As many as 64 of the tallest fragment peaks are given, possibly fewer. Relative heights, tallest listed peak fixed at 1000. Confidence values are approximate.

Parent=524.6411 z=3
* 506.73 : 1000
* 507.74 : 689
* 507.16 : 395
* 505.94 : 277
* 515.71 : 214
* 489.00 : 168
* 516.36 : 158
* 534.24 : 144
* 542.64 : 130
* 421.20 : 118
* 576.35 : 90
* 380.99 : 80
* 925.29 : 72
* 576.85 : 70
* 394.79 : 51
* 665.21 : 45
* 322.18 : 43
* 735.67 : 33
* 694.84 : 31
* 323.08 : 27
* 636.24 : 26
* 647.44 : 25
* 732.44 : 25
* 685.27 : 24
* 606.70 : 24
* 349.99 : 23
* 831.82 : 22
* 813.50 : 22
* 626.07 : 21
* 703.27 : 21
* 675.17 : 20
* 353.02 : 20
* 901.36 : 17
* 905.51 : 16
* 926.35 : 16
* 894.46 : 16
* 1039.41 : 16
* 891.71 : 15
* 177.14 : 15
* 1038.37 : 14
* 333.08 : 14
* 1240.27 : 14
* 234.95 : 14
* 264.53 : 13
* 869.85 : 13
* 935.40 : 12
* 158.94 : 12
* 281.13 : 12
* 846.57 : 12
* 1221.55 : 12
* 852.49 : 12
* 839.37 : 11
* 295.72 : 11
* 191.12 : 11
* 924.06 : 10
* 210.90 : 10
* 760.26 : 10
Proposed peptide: FWHLVELLLVFR
Conf.: 90%
Other contenders: none close
Precursor mass error: -0.6 ppm
Cleavages seen: 5 of 11
From protein: Nucleoporin NUP84 (NUP84, P52891)
Residues: 74-85
Protein's organism: Saccharomyces cerevisiae
Order taken from the database: F1-E6, F11-R12
Peak labels:
y2: 322.18
y3: 421.20
y4: 534.24
y5: 647.44
y6++: 380.99
b7: 925.29
b9++: 576.35
b10++: 626.07
y4-H2O: 516.36
b5-H2O: 665.21
y9-H2O++ or y9-NH3++: 542.64
b7 13C: 926.35

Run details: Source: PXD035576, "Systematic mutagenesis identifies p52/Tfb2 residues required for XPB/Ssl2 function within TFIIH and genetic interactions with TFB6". Taxon: Saccharomyces cerevisiae. The protein sample was treated with trypsin for digestion. Tandem mass spectra were obtained on Orbitrap Eclipse. MS2 resolution: low (0.5 m/z tolerance).